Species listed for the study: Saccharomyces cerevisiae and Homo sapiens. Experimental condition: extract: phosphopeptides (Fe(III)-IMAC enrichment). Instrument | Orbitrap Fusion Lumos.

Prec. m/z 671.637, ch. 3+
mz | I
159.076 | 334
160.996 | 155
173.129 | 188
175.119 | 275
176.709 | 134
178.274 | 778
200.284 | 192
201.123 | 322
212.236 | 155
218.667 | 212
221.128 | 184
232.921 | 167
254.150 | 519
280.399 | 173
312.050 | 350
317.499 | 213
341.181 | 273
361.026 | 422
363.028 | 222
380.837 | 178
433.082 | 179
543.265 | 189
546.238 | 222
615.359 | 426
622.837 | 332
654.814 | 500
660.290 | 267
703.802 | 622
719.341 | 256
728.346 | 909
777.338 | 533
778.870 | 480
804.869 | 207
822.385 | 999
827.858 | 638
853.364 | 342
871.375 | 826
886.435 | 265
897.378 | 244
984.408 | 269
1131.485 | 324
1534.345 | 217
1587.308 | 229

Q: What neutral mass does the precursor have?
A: Multiplying (m/z − 1.00728) by 3 gives a neutral mass of 2011.889 Da.

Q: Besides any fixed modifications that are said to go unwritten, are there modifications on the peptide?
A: Affirmative: phosphorylation on S13.

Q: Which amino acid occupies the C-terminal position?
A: Residue: arginine (R).

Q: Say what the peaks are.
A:
175.119 y1
615.359 y5
897.378 y7
984.408 y8
1131.485 y9
660.290 y11^2
703.802 y12^2
777.338 y13^2
827.858 y14^2
871.375 y15^2
159.076 b2
886.435 y8-H3PO4
654.814 y12-H3PO4^2
728.346 y13-H3PO4^2
778.870 y14-H3PO4^2
822.385 y15-H3PO4^2
254.150 b3-H2O
341.181 b4-H2O
173.129 int. SL-CO
201.123 int. SL

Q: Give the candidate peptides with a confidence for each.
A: ASLSTFSSTFSDS[Phospho]PSKQR, 0.95

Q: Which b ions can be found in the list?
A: b2.

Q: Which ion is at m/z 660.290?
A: The ion y11^2 accounts for m/z 660.290: the last 11 residues (STFSDSPSKQR), charge 2+.

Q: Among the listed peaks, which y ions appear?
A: y1, y5, y7, y8, y9, y11, y12, y13, y14 and y15.